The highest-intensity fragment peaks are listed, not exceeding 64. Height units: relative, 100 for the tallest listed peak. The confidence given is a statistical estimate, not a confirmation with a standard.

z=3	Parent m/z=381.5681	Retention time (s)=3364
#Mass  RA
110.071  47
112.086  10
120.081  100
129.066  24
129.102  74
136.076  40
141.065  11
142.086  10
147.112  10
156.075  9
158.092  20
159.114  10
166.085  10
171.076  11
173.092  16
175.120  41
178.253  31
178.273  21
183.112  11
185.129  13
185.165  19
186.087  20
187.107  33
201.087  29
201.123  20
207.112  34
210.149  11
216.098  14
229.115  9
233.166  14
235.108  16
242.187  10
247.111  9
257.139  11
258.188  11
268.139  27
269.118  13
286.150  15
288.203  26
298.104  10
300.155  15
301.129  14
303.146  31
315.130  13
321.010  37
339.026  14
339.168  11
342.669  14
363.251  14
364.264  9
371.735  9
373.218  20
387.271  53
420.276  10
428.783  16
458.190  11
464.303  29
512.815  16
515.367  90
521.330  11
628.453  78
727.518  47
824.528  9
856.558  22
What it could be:
1. SQAEVLKVIR (confidence 99%)
Formula: C50H91N15O15; Monoisotopic mass: 1141.6819 Da; Precursor mass error: +0.5 ppm; Matched intensity: 34%; Source protein: Protein phosphatase 1 regulatory subunit 1B (PPP1R1B, Q9UD71); Taxon: Homo sapiens; Precursor neutral mass: 1141.682 Da
Explained peaks:
mz,ion
112.086,imm. R-NH3
158.092,y1-NH3+
175.120,y1+
216.098,b2+
258.188,y4++
288.203,y2+
300.155,int AEV
364.264,y6++
387.271,y3+
420.276,y7-NH3++
428.783,y7++
464.303,y8++
515.367,y4+
628.453,y5+
727.518,y6+
856.558,y7+

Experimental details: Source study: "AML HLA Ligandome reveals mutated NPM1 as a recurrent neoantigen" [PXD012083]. The origin of the sample is Homo sapiens. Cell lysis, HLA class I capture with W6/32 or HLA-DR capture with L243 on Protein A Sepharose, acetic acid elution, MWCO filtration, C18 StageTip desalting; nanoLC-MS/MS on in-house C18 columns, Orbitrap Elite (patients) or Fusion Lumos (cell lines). Sample details: clinical group: acute myeloid leukemia; extract: HLA-bound peptides (immunoprecipitation). The analysis was done without digesting the sample with a protease. The peptide ions were fragmented by HCD.